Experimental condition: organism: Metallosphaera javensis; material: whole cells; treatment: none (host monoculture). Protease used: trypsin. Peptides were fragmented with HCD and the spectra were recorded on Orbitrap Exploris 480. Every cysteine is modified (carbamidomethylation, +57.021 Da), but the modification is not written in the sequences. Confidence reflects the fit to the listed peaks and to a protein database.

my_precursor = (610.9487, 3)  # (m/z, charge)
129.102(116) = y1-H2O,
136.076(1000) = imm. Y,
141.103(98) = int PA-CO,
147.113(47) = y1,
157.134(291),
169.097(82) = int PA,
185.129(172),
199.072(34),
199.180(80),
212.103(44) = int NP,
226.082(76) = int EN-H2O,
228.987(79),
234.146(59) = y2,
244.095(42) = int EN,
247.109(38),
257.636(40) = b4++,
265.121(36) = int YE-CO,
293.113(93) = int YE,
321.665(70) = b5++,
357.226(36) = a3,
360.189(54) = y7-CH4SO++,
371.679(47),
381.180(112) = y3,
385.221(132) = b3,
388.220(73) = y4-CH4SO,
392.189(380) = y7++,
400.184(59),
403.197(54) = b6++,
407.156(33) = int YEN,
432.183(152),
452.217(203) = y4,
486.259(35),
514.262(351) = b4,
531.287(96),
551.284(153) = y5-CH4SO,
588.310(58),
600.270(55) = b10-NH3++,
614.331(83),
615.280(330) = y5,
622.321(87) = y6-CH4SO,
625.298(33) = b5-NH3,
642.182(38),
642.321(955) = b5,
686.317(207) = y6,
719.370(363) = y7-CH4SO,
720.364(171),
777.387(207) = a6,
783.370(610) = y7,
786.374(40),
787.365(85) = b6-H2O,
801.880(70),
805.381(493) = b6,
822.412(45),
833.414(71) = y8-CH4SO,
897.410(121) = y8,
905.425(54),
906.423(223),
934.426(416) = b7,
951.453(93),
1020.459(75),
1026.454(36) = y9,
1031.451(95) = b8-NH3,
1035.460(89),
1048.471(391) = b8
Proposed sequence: REVEQYENPAYAM(ox)SK [firm]
PTMs: oxidation on M13 | Formula: C78H119N21O28S | Mass error: -0.6 ppm | Cleavages seen: 12 of 14 | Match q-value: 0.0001 | Order not shown by the fragments: R1-V3